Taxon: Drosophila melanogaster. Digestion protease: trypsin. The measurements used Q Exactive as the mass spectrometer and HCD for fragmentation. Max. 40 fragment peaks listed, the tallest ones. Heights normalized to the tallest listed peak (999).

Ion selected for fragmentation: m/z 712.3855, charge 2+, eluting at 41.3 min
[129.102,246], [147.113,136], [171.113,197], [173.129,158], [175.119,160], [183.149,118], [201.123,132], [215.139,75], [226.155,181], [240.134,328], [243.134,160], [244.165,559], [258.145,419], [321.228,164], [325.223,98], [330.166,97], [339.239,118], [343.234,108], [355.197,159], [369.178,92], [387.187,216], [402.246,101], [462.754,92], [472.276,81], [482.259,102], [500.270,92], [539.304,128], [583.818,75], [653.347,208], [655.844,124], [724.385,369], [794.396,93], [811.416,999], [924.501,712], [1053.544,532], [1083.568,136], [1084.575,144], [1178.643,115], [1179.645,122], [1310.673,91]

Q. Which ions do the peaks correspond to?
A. 175.119 y1, 402.246 y3, 539.304 y4, 653.347 y5, 724.385 y6, 811.416 y7, 924.501 y8, 462.754 y8++, 1053.544 y9, 583.818 y10++, 1310.673 y12, 655.844 y12++, 171.113 b2, 258.145 b3, 500.270 b5, 794.396 y7-NH3, 240.134 b3-H2O, 482.259 b5-H2O, 472.276 a5, 173.129 SL-CO internal, 201.123 SL internal, 215.139 LE-CO internal, 243.134 LE internal, 330.166 SLE internal, 387.187 GSLE internal

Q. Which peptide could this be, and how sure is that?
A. IGSLELSANHNIR
Reliability: secure, 99%

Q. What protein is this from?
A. ATP-dependent RNA helicase p62 (Rm62, P19109), residues 489 to 501 (not unique: other genes encoding it, 1).

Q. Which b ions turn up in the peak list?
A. b2, b3 and b5.